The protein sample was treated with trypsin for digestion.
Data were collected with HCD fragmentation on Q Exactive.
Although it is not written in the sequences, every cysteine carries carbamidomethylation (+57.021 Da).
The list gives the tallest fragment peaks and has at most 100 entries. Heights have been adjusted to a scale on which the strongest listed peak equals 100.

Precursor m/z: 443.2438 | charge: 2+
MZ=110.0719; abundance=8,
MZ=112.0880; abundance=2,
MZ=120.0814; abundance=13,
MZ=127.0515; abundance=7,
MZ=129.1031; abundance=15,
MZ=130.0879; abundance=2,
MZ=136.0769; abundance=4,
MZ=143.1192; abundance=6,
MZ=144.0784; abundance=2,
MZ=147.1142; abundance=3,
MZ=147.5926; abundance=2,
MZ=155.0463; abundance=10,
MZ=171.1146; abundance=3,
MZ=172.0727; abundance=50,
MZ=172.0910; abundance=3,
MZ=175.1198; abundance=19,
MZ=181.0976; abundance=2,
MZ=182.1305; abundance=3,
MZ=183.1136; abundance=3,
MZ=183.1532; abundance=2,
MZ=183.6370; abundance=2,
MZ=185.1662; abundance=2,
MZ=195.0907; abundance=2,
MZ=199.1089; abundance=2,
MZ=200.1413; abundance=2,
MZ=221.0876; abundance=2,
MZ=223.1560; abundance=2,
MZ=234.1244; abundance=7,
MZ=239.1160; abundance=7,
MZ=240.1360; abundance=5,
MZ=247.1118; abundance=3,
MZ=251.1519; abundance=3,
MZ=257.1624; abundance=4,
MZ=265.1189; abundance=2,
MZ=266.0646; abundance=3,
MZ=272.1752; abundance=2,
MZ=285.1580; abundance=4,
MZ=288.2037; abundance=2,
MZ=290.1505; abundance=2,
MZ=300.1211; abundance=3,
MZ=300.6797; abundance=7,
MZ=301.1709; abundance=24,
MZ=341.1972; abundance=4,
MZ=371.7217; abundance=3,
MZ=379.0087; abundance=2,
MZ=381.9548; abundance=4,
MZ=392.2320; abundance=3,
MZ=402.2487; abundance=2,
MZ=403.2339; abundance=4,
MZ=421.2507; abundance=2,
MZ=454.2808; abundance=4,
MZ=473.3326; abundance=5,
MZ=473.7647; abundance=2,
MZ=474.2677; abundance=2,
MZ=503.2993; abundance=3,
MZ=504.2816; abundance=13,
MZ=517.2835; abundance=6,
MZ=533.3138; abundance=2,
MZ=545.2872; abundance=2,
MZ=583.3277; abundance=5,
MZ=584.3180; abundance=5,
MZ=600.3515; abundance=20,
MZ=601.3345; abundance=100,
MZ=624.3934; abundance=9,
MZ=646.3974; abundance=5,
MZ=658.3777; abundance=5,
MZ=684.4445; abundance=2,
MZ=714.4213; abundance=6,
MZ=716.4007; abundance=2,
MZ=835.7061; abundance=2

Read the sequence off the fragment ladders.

Precursor (2+) at m/z 443.2438: neutral mass 884.473 Da.

From a start of water plus a proton (19.018), the y ions read from the C-terminal end:
y1 175.1198: +156.1020 = R
y2 290.1505: +115.0307 = maybe D
y3 403.2339: +113.0834 = L/I
y4 504.2816: +101.0477 = T
y5 601.3345: +97.0529 = P
y6 714.4213: +113.0868 = L/I
Final y -> MH+: 171.06 = a gap consistent with G + N

With a proton (1.007) as the starting point, the b ladder from the N-terminus reads:
b2 172.0727: +171.0654 = a gap consistent with G + N
b3 285.1580: +113.0853 = L/I

That gives <171.0654>LPTL<115.0307>R; these steps do not settle the rest. I and L are not distinguished.

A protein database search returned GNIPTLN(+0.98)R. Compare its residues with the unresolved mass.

171.0654: GN, 171.064 by calculation
115.0307: N(+0.98), 115.027 by calculation
The whole peptide comes to 884.472 Da, against 884.473 measured.

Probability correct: 0.99
Fragment ions:
175.1198,y1
290.1505,y2
403.2339,y3
504.2816,y4
601.3345,y5
301.1709,y5²⁺
714.4213,y6
172.0727,b2
285.1580,b3
583.3277,y5-H2O
155.0463,b2-NH3
144.0784,a2
257.1624,a3
171.1146,internal PT-CO
181.0976,internal PT-H2O
199.1089,internal PT
112.0880,R-NH3 immonium